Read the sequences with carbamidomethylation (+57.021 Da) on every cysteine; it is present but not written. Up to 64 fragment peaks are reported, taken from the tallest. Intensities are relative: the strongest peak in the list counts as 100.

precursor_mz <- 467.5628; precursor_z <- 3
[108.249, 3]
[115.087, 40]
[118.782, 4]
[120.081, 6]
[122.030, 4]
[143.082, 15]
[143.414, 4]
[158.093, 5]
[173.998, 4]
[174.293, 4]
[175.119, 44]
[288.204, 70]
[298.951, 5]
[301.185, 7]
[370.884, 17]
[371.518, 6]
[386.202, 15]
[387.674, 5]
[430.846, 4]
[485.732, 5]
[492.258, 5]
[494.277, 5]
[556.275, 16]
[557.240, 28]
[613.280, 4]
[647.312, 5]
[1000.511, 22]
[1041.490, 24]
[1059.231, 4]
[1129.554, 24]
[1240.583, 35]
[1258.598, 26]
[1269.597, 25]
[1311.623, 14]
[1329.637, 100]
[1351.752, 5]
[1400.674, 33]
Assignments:
ion	m/z
a(2)	115.09
b(2)	143.08
y(1)-NH3	158.09
y(1)	175.12
y(2)	288.20
y(6)++	387.67
y(9)-H2O++	556.28
y(8)	1000.51
y(9)	1129.55
y(10)-H2O	1240.58
y(10)	1258.60
y(11)-H2O	1311.62
y(11)	1329.64
p	1400.67
Sequence: AAEEIIAVYDIR plus a calcium ion in place of two protons (+37.947 Da), site not determined - 90%
Organism: Verticillium dahliae; Measured neutral mass: 1399.667 Da

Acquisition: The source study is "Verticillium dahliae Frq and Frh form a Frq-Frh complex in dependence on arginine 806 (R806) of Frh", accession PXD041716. Species: Verticillium dahliae JR2. Experimental condition: strain: JR2; material: mycelium; medium: simulated xylem medium; time: 2 days; extract: GFP pull-down eluate. Peptides were produced with trypsin as the protease. Analysis was carried out on Q Exactive HF. These are deconvoluted peaks, so an ion of higher charge, the precursor included, can appear at its 1+ m/z.